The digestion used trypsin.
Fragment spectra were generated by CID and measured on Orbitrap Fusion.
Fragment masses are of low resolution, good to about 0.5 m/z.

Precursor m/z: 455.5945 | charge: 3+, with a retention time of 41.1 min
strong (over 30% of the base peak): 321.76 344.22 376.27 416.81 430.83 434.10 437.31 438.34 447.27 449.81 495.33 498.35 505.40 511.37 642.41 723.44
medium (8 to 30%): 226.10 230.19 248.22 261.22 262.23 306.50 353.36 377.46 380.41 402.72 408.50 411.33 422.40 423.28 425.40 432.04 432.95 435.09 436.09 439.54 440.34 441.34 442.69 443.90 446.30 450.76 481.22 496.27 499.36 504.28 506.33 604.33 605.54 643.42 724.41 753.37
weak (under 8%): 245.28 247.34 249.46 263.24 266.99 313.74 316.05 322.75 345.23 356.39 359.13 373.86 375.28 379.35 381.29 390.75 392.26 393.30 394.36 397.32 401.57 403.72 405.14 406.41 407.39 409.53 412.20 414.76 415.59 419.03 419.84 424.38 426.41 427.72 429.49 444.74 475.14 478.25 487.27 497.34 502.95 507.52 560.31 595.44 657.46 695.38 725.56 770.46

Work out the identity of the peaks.
376.27 is y1+ +K(tmt) | 505.40 is y2+ +E | 642.41 is y3+ +H | 321.76 is y3++ | 770.46 is y4+ +Q | 434.10 is y5++ +P | 511.37 is y7++ +PG | 344.22 is b1+ +(tmt)-N | 498.35 is b3+ +PG | 595.44 is b4+ +P | 723.44 is b5+ +Q | 430.83 is b6++ +H | 495.33 is b7++ +E | 423.28 is b2-H2O+ | 353.36 is b5-H2O++ | 449.81 is p-H2O+++ | 377.46 is y1+ M+1 | 424.38 is b2-H2O+ M+1 | 499.36 is b3+ M+1 | 506.33 is y2+ M+1 | 643.42 is y3+ M+1 | 724.41 is b5+ M+1

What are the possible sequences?
1) (tmt)-NPGPQHEK(tmt) (confidence 99%)